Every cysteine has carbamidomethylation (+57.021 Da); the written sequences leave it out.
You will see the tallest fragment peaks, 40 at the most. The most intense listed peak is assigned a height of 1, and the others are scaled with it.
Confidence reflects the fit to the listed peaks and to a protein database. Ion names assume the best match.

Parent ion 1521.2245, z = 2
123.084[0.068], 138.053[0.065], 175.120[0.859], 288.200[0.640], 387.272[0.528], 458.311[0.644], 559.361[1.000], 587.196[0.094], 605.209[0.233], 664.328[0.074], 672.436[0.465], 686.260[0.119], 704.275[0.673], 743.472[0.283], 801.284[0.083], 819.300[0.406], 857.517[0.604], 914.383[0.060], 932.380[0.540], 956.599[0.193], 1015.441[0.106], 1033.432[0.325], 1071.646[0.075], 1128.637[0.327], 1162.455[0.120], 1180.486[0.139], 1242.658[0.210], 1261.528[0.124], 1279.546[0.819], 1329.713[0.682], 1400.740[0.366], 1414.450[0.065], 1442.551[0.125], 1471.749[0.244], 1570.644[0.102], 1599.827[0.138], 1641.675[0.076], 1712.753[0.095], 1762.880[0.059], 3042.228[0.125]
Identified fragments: 175.120 (y1); 288.200 (y2); 387.272 (y3); 458.311 (y4); 559.361 (y5); 587.196 (b6-18); 605.209 (b6); 672.436 (y6); 686.260 (b7-18); 704.275 (b7); 743.472 (y7); 801.284 (b8-18); 819.300 (b8); 857.517 (y8); 914.383 (b9-18); 932.380 (b9); 956.599 (y9); 1015.441 (b10-18); 1033.432 (b10); 1128.637 (y11); 1162.455 (b11-18); 1180.486 (b11); 1242.658 (y12); 1261.528 (b12-18); 1279.546 (b12); 1329.713 (y13); 1400.740 (y14); 1570.644 (b14); 1599.827 (y16); 1641.675 (b15); 1712.753 (b16); 1762.880 (y17)
Plausible peptides: {"GDSSEEVDLTM[Oxidation]VYQAASNGDVNALTAVIR": "99%"}
Modified residues: oxidation on M11
Calculated mass: 3040.4295 Da
Error: +1.6 ppm
Matched intensity: 93%
Protein match: Ankyrin repeat domain-containing protein 55 (ANKRD55, Q3KP44)
Protein positions: 20-48
Species: Homo sapiens
Stretches of unproven order: G1-E6, G19-D20

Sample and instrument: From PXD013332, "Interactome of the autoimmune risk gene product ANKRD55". Species: Homo sapiens. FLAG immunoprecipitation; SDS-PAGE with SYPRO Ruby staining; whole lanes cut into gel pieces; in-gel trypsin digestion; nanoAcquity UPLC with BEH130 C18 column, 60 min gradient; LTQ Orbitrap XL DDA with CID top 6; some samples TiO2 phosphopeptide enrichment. Protease used: trypsin. Fragmentation technique: CID.